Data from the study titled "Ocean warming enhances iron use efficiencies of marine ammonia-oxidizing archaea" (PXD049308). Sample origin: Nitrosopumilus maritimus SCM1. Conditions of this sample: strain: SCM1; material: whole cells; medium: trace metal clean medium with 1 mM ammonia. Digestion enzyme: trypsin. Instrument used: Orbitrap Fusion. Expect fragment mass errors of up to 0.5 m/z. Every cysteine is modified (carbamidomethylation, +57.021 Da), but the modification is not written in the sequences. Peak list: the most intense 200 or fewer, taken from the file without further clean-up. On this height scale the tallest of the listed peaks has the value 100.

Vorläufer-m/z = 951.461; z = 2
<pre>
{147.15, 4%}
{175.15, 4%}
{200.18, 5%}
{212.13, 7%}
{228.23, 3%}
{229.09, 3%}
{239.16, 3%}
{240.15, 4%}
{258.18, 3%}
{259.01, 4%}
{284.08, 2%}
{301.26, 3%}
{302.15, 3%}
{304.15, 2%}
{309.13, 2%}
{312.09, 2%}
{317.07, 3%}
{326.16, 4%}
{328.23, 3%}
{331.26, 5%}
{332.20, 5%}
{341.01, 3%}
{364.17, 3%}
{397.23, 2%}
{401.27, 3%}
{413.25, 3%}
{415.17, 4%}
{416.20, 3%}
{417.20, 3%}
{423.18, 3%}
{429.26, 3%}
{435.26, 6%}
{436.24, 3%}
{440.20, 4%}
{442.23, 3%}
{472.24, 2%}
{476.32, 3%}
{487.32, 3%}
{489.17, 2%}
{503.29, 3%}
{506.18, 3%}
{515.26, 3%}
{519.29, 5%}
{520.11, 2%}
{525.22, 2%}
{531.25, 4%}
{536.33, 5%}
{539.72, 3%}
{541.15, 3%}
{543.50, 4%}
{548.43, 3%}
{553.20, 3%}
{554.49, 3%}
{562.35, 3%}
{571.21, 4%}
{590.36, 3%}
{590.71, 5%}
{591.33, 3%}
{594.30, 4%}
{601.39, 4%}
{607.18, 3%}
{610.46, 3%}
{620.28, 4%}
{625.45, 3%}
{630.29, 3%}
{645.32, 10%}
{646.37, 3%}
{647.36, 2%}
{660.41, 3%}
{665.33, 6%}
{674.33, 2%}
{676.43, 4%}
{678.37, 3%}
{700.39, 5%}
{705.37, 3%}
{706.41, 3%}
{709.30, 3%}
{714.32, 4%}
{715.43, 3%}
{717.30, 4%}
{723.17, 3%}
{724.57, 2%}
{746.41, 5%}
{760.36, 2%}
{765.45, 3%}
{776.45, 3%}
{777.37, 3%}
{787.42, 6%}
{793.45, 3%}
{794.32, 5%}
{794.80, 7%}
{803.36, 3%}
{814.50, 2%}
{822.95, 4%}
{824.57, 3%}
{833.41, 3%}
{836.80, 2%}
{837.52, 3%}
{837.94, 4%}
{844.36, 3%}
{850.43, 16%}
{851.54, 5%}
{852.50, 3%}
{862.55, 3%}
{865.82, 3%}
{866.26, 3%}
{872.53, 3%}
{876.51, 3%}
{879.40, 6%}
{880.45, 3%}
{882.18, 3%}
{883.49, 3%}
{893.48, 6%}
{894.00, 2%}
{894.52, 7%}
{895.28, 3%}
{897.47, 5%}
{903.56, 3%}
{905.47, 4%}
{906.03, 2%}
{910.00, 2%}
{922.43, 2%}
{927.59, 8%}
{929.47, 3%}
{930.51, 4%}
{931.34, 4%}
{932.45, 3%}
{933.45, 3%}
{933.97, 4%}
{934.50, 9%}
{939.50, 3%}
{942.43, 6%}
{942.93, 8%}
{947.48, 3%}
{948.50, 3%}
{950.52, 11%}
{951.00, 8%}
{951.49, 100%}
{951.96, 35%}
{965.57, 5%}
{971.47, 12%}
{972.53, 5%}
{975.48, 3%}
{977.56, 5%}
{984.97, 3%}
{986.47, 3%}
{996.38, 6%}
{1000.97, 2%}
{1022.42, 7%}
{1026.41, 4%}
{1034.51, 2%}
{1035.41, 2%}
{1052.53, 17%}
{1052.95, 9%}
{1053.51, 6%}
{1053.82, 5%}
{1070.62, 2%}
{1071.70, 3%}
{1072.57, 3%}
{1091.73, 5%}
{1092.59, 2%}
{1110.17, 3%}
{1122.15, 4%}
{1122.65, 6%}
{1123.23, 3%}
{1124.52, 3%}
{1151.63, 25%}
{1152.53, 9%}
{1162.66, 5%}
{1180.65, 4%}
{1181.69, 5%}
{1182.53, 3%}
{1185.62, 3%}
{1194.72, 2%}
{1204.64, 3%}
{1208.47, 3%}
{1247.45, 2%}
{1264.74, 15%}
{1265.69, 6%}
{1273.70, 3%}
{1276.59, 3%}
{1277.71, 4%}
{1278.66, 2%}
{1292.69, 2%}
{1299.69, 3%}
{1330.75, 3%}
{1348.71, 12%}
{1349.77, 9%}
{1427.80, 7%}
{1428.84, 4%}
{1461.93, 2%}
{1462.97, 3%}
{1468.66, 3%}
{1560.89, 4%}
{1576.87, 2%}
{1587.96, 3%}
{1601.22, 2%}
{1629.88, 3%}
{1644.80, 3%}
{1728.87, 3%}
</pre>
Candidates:
#1 GSLGCYIVSDGKTEPYR - 98%
Modifications: only the fixed ones
Chemical formula: C82H128N22O28S
Calculated mass: 1900.8989 Da
Bond coverage: 10 of 16
From protein: NADH dehydrogenase (Quinone) (Nmar_0279, A9A347)
Residues: 320-336
Organism: Nitrosopumilus maritimus
Order not fixed by the main ion series: G1-L3, G4-C5, D10-G11, T13-E14, P15-Y16
Explained peaks: 175.15 y1+; 435.26 y3+; 665.33 y5+; 793.45 y6+; 965.57 y8+; 1052.53 y9+; 1151.63 y10+; 1264.74 y11+; 1427.80 y12+; 1644.80 y14+; 258.18 b3+; 776.45 y6-NH3+; 240.15 b3-H2O+; 620.28 b6-H2O+; 850.43 b8+ or y7+; 942.93 parent-H2O++; 1152.53 y10+ 13C; 1265.69 y11+ 13C; 1428.84 y12+ 13C